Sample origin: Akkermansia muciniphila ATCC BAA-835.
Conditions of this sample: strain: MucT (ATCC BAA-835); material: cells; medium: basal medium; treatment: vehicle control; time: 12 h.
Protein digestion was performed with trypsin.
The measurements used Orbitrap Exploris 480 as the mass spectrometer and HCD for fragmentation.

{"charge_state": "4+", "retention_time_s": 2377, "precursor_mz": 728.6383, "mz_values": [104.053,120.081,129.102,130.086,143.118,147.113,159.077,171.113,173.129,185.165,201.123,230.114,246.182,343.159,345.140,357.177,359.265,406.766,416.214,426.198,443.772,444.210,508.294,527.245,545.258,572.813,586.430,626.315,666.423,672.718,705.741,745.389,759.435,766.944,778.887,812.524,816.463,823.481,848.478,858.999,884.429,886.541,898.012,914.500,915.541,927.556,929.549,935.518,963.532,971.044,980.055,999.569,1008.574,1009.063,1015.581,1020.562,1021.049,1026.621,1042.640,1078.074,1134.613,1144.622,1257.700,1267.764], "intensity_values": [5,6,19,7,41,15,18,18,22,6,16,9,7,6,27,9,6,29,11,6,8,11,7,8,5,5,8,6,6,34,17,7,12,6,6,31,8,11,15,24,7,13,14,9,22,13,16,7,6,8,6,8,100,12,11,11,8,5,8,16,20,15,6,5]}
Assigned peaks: 104.053 -> imm(M) | 129.102 -> y_1-H2O | 130.086 -> y_1-NH3 | 147.113 -> y_1 | 159.077 -> b_2 | 230.114 -> b_3 | 246.182 -> y_2 | 343.159 -> internal-LDN | 345.140 -> b_4 | 359.265 -> y_3 | 406.766 -> y_7++ | 416.214 -> a_5 | 426.198 -> b_5-H2O | 444.210 -> b_5 | 527.245 -> b_6-H2O | 545.258 -> b_6 | 586.430 -> y_5 | 626.315 -> b_7-H2O | 666.423 -> internal-PEVKLV | 766.944 -> y_15++ | 812.524 -> y_7 | 848.478 -> y_16++ | 898.012 -> y_17++ | 927.556 -> y_8 | 963.532 -> y_18++ | 1020.562 -> y_19++ | 1026.621 -> y_9 | 1078.074 -> y_20++ | 1134.613 -> y_21++ | 1267.764 -> y_12
Matches:
  TGADVTVLDNMVYGHAGALVDPEVKLVK: 99%
Chemical formula: C129H211N33O41S
Explained intensity: 41%
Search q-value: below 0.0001
Species: Akkermansia muciniphila
Order taken from the database: T1-G2, G14-A16, G17-L19, P22-E23, V24-K25
Looks chimeric with: AVGEIAKFLIEEGQDKVLVK (3+), giving 171.113 -> b_2 | 357.177 -> b_4 | 816.463 -> b_8 | 886.541 -> y_8 | 929.549 -> b_9 | 1015.581 -> y_9 | 1144.622 -> y_10 | 1257.700 -> y_11